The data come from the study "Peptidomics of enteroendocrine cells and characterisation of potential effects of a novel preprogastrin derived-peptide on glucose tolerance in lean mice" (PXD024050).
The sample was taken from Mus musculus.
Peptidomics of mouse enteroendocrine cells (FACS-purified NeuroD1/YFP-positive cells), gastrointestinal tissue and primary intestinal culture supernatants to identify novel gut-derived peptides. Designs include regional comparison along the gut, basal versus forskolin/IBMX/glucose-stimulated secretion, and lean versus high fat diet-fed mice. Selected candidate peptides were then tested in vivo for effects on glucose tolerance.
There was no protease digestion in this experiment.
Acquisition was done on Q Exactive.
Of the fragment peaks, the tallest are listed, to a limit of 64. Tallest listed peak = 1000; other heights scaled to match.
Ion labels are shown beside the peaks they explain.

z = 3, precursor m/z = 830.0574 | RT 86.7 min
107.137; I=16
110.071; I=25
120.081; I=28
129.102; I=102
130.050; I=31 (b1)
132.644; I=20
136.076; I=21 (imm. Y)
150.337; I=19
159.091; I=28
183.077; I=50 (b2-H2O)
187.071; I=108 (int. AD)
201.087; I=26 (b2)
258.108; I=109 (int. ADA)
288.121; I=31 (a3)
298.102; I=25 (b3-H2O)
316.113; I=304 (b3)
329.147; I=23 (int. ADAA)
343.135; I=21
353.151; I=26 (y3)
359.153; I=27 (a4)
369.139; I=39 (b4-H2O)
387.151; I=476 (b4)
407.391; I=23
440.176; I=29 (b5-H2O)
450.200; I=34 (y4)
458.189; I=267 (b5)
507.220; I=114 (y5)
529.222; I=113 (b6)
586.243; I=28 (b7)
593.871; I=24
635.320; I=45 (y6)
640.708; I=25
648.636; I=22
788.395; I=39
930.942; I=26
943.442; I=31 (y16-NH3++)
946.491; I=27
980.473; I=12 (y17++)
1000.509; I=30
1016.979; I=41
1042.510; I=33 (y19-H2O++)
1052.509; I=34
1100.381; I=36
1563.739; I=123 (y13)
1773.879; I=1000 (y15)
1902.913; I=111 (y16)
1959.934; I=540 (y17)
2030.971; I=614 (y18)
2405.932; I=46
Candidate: [Acetyl]-SADAAAGEPLPRLC[Carbamidomethyl]C[Carbamidomethyl]LEKGPNGY (very strong)
Modified residues: acetylation on the N-terminus, carbamidomethylation on C14 and carbamidomethylation on C15 | Elemental formula: C105H166N30O36S2 | Error: -0.8 ppm | Matched intensity: 87% | Backbone bonds with an ion: 13 of 22 | Residues the ladder does not order: P9-L10, P11-E17, N21-Y23